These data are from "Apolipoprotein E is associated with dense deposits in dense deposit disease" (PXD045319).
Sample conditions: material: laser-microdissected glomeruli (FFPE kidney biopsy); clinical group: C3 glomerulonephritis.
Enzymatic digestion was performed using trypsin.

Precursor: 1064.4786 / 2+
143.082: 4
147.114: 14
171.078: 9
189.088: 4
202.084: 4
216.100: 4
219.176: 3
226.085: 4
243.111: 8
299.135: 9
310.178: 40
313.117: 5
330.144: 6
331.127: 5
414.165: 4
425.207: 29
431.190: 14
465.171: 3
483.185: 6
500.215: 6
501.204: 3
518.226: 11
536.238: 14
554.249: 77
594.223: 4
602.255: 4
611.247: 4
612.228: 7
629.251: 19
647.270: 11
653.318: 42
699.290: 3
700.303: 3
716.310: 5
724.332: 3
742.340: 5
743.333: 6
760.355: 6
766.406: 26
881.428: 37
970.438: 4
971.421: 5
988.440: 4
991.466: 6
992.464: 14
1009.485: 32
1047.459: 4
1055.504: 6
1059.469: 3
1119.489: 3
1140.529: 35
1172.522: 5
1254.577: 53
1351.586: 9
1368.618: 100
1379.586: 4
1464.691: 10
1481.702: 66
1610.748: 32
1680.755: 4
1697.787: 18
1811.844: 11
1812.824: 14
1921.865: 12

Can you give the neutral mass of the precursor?
It is 2126.943 Da, since (m/z − 1.00728) × 2 gives that value.

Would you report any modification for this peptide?
No modification to report.

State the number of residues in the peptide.
18 amino acid residues.

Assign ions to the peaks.
147.11 y1, 310.18 y2, 425.21 y3, 554.25 y4, 653.32 y5, 766.41 y6, 881.43 y7, 1009.49 y8, 1140.53 y9, 1254.58 y10, 1368.62 y11, 1481.70 y12, 1610.75 y13, 1697.79 y14, 1811.84 y15, 970.44 y16^2, 189.09 b2, 431.19 b4, 518.23 b5, 647.27 b6, 760.36 b7, 988.44 b9, 1119.49 b10, 536.24 y4-H2O, 991.47 y8-H2O, 992.46 y8-NH3, 1351.59 y11-NH3, 1464.69 y12-NH3, 1680.76 y14-NH3, 1921.87 y16-H2O, 171.08 b2-H2O, 299.14 b3-H2O, 414.17 b4-NH3, 500.22 b5-H2O, 501.20 b5-NH3, 629.25 b6-H2O, 742.34 b7-H2O, 743.33 b7-NH3, 971.42 b9-NH3, 202.08 NS internal, 216.10 SQ internal, 243.11 QN internal, 313.12 NSE-H2O internal, 330.14 SQN internal, 331.13 NSE internal

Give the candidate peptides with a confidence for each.
TSQNSELNNMQDLVEDYK (99%)

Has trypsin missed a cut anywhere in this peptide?
None present.